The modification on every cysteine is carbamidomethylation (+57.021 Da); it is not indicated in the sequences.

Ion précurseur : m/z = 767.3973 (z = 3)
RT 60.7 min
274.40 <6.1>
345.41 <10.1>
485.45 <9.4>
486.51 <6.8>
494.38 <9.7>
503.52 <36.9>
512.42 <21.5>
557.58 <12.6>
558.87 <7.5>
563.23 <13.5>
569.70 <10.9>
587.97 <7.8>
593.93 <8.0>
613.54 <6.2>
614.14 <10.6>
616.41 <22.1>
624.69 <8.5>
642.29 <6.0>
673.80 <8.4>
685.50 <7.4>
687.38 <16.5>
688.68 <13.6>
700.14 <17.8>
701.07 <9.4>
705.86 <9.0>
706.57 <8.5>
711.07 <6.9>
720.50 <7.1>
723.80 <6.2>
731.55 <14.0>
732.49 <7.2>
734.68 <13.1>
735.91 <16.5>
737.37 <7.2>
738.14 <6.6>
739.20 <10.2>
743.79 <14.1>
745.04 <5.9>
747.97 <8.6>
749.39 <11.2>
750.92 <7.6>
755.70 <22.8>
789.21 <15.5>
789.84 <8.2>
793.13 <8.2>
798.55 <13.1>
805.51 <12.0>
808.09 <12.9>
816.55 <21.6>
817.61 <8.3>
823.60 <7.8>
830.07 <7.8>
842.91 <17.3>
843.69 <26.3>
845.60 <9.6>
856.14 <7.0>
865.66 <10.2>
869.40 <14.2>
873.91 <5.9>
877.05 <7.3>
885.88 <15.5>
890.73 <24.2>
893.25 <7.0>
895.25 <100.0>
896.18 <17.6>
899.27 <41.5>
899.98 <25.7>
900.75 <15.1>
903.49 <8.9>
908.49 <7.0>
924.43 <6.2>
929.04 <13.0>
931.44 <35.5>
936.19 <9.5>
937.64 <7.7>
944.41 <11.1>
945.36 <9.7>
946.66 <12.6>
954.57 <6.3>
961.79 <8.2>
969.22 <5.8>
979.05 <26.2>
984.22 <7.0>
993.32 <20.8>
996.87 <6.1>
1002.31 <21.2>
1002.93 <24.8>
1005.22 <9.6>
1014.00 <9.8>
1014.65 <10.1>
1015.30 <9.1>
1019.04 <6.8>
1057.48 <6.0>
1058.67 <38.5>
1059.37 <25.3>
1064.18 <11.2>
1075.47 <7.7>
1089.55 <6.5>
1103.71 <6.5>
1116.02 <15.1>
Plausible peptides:
- ALLDVPRQCTASGDEALGTAVR (0.99)
Chemical formula: C95H162N30O34S
Mass error: +4.8 ppm
Explained intensity: 34%
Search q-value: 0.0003
Precursor neutral mass: 2299.170 Da
Peak labels:
- y17 2+, 895.25
- b17 2+, 899.27
- y20 2+, 1058.67
- y5, 503.52
- y9, 931.44
- y6, 616.41
- y8, 816.55
- b5, 512.42
- y19 2+, 1002.31
- b16 2+, 842.91
- y7, 687.38
- y8-H2O or b15-H2O 2+, 798.55
- y3, 345.41
- b20 2+, 1014.00
- b5-H2O, 494.38
- y8 13C, 817.61
- y11, 1075.47
- b13 2+, 685.50
- b11 2+, 613.54
- y2, 274.40

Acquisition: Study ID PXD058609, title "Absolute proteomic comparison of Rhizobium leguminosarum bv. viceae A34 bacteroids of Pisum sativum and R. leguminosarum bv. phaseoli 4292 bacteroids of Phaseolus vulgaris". Bacteroid proteomes of near isogenic Rhizobium leguminosarum strains were compared between pea nodules (bv. viciae A34) and common bean nodules (bv. phaseoli 4292). Absolute protein abundance was measured with a Hi3 spike-in standard, using three biological replicates each run three times. The peptides come from proteins digested with trypsin. The spectra come from LTQ Orbitrap, and fragmentation was by CID. Low-resolution MS/MS; allow 0.5 m/z on fragment masses.